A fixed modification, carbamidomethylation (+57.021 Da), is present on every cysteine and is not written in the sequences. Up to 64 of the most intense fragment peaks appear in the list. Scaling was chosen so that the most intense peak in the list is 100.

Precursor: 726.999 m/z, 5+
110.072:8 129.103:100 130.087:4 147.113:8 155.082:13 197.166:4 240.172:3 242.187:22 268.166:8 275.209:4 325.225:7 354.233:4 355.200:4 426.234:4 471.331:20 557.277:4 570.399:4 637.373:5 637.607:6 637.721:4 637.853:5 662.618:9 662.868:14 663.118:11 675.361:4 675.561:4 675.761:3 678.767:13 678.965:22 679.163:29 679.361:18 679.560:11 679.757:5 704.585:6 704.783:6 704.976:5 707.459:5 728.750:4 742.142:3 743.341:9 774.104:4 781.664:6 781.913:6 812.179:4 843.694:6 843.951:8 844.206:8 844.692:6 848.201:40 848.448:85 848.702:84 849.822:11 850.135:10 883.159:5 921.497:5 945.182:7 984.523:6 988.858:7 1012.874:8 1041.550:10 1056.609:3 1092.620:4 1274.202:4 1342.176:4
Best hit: IKPGISAMADTPEHASDYLRPLLSFAAAHVPVKK
How sure: 0.90
PTMs: none
Molecular formula: C165H264N44O46S
Monoisotopic mass: 3629.9392 Da
Bond coverage: 13 of 33
From protein: Ectonucleoside triphosphate diphosphohydrolase 7 (ENTPD7, Q9NQZ7)
Observed mass: 3629.959 Da
Residues the ladder does not order: I1-K2, P3-I5, S6-A7, T11-E13, H14-A15, S16-A28, P31-V32
Peak assignments:
  147.113 y1
  275.209 y2
  471.331 y4
  570.399 y5
  707.459 y6
  354.233 y6(2+)
  1056.609 y19(2+)
  774.104 y21(3+)
  883.159 y24(3+)
  921.497 y25(3+)
  945.182 y26(3+)
  988.858 y27(3+)
  1041.550 y29(3+)
  678.767 y32(5+)
  242.187 b2
  984.523 b10
  129.103 y1-H2O
  130.087 y1-NH3
  110.072 imm. H
  678.965 y32(5+) isotope
  679.163 y32(5+) 2nd isotope
  679.361 y32(5+) 3rd isotope

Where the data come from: Organism(s): Homo sapiens. Digested with trypsin. Ion dissociation was performed by HCD.